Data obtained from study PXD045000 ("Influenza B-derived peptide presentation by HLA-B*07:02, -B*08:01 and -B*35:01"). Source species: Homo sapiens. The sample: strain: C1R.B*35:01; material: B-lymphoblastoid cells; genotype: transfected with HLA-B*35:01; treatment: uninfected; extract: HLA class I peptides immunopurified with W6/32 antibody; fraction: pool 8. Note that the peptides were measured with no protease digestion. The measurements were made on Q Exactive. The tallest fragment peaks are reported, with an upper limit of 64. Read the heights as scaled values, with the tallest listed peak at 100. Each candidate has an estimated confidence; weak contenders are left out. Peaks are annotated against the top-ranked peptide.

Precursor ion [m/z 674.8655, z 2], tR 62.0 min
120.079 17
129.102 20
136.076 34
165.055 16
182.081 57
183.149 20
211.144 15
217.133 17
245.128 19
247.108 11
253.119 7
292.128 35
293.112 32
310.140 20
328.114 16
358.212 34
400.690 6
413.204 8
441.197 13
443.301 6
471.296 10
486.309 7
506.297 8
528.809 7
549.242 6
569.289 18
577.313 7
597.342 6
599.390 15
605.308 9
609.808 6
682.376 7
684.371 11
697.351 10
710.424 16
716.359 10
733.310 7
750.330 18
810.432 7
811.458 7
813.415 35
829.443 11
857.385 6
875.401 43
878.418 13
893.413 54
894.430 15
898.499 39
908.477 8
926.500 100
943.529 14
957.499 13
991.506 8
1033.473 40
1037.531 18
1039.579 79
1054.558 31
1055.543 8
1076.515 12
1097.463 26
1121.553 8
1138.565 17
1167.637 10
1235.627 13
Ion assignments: {"182.081": "y1", "310.140": "y2", "750.330": "y6", "878.418": "y7", "991.506": "y8", "1138.565": "y9", "1235.627": "y10", "211.144": "b2", "358.212": "b3", "471.296": "b4", "599.390": "b5", "926.500": "b8", "1039.579": "b9", "1167.637": "b10", "292.128": "y2-H2O", "293.112": "y2-NH3", "1121.553": "y9-NH3", "609.808": "y10-NH3(2+)", "908.477": "b8-H2O", "183.149": "a2", "443.301": "a4", "898.499": "a8", "217.133": "internal PF-CO", "245.128": "internal PF", "328.114": "internal PDD", "441.197": "internal PDDI", "486.309": "internal PFLK", "120.079": "F immonium", "136.076": "Y immonium"}
Peptide candidates:
  LPFLKPDDIQY, confident
PTMs: none
Chemical formula: C65H97N13O18
Intensity explained: 56%
Backbone bonds with an ion: 8 of 10
Protein: Splicing factor 3B subunit 1 (SF3B1, O75533)
Protein positions: 464-474
Taxon: Homo sapiens
Measured neutral mass: 1347.716 Da
Stretches of unproven order: P6-D8